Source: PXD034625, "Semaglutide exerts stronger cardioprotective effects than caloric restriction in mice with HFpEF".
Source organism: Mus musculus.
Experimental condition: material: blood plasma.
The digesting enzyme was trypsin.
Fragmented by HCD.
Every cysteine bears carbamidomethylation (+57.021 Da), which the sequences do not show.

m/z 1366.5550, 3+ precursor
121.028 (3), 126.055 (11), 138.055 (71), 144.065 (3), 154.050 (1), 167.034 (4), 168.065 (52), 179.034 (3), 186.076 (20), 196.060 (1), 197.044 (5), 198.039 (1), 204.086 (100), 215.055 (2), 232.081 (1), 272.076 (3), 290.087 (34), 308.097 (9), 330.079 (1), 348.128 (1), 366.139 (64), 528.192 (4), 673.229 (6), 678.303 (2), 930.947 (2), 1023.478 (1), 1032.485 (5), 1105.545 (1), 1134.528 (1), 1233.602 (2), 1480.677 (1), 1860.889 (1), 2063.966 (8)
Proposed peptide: no peptide assigned
Precursor neutral mass: 4096.643 Da